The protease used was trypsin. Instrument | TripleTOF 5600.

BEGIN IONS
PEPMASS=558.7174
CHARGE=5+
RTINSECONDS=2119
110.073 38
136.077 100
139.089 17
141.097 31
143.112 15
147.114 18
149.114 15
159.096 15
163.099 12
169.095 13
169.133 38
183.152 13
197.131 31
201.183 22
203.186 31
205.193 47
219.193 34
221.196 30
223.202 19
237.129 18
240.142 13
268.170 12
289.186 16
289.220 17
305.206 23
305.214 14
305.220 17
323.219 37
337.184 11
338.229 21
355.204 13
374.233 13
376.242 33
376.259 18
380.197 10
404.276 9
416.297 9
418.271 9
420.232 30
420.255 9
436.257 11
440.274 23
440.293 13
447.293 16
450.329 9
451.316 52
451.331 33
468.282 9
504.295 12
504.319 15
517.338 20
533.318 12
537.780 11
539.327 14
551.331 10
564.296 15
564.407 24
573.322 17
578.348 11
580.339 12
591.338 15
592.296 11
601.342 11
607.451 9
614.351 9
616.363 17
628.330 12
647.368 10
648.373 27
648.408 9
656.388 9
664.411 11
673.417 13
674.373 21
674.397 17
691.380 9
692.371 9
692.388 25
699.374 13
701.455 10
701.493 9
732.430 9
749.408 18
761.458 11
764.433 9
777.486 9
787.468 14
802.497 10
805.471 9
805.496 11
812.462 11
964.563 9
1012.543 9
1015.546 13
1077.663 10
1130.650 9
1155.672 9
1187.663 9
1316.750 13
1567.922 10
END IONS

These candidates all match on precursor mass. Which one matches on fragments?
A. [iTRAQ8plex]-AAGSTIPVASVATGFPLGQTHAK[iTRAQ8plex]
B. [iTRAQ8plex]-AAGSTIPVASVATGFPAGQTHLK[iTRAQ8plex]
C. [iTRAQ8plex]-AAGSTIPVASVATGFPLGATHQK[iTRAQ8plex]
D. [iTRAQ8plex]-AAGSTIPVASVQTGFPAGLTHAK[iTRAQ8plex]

Result: B, [iTRAQ8plex]-AAGSTIPVASVATGFPAGQTHLK[iTRAQ8plex]. Per candidate, the matched b and y ions number 9 for A, 13 for B, 9 for C and 7 for D.

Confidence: 99%
Assigned peaks: {"110.073": "imm. H", "268.170": "y4+++", "305.214": "intact tag", "376.242": "b1", "447.293": "b2", "451.316": "y1", "564.407": "y2", "573.322": "y14+++", "578.348": "y8++", "591.338": "b4", "674.373": "b5-H2O", "692.388": "b5", "701.455": "y3", "787.468": "b6-H2O", "802.497": "y4", "805.471": "b6", "1155.672": "y8"}